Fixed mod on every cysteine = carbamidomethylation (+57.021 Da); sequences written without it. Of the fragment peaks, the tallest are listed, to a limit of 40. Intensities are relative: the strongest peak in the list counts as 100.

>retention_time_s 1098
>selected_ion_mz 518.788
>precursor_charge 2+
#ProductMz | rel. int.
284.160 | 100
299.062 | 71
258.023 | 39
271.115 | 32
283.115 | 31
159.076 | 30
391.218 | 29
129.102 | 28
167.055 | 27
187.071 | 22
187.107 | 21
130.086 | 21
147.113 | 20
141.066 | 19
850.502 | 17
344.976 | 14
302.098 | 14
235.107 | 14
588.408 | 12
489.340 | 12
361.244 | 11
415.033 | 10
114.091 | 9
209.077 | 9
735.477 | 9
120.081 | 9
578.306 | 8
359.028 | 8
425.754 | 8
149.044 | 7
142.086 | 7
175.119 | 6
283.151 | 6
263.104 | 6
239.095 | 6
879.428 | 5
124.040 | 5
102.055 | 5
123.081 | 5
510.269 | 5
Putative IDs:
1. GEDFVKTLK (99%)
Mods: none; Formula: C47H77N11O15; Calculated monoisotopic mass: 1035.5601 Da; Matched intensity: 31%; Protein: Malate dehydrogenase, mitochondrial (MDH2, P40926); Organism: Homo sapiens; Stretches of unproven order: G1-E2, T7-L8
Ion assignments: 159.08 [a(2)], 129.10 [y(1)-H2O], 187.07 [b(2)], 130.09 [y(1)-NH3], 147.11 [y(1)], 850.50 [y(7)], 302.10 [b(3)], 588.41 [y(5)], 489.34 [y(4)], 361.24 [y(3)], 735.48 [y(6)], 120.08 [immonium F], 425.75 [y(7)²⁺], 102.06 [immonium E], 510.27 [precursor-NH3²⁺]

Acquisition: Source species: Homo sapiens. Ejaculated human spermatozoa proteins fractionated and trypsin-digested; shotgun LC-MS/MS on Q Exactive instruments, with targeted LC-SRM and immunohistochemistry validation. The sample: material: ejaculated spermatozoa. Digestion: trypsin. Fragmentation was done with HCD.